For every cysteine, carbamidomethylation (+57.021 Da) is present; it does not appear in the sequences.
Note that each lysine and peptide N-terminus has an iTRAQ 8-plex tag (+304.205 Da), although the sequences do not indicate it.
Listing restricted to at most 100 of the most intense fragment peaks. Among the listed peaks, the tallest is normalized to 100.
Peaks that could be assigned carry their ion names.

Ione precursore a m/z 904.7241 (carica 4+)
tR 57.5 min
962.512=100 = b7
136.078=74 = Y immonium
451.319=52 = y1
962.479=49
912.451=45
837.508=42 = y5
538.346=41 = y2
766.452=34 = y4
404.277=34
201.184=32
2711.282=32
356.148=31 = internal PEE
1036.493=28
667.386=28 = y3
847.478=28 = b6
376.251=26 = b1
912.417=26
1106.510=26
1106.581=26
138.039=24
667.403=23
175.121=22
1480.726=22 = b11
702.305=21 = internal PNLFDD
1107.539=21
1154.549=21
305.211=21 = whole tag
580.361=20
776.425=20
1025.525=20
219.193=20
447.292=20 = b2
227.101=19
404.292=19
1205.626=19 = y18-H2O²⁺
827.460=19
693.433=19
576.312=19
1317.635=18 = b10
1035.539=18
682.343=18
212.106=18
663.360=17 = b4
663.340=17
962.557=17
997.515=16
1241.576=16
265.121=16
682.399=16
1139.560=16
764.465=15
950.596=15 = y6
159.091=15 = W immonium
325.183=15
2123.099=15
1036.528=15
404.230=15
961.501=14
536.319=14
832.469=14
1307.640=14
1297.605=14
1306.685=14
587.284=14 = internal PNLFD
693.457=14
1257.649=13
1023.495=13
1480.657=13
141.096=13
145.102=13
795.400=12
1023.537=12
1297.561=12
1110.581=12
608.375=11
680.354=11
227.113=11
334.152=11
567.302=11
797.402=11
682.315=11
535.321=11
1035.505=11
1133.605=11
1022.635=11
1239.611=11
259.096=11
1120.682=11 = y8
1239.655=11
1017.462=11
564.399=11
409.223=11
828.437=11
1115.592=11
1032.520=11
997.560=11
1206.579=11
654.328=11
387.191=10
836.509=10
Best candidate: AAESLADPEEYPNLFDDWQVALAVESK (99%)
Mods: only the fixed ones
Elemental formula: C149[13C]14H247N37[15N]2O53
Calculated monoisotopic mass: 3614.8242 Da
Matched intensity: 33%
Bond coverage: 14 of 26
Measured neutral mass: 3614.867 Da

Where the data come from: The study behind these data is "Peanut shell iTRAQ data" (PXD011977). The material is from Arachis hypogaea. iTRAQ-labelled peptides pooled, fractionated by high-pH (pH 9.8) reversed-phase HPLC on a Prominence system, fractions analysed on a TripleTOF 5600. Conditions of this sample: run type: fraction series; material: shell; extract: high-pH reversed-phase peptide fraction; itraq channels: mixed treatment conditions. Digest: trypsin. Acquired on TripleTOF 5600.